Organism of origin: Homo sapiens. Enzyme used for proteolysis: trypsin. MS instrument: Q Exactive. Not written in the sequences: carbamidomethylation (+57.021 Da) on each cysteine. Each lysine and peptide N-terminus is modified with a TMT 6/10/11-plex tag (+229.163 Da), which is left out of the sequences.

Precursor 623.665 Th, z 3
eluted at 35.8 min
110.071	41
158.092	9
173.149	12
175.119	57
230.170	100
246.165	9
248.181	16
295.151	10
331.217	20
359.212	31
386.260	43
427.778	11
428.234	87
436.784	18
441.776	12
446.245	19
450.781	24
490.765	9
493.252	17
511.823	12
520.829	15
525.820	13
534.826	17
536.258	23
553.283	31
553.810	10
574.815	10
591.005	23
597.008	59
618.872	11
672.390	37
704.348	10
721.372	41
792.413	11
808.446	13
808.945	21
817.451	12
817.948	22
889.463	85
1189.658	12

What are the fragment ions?
ion	m/z
imm. H	110.07
y1-17	158.09
y1	175.12
cleaved tag	230.17
y2-17	295.15
a1	331.22
b1	359.21
b2-98	428.23
b4-98^2+	441.78
b4^2+	490.77
b6-98^2+	525.82
y5-17	536.26
y5	553.28
precursor-98^3+	591.01
y11^2+	672.39
y7-17	704.35
y7	721.37
y8	792.41
y9	889.46

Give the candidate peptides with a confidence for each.
* ES[+79.9663]PKPAPAPGSHR [0.99]

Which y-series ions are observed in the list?
y1, y5, y7, y8, y9 and y11.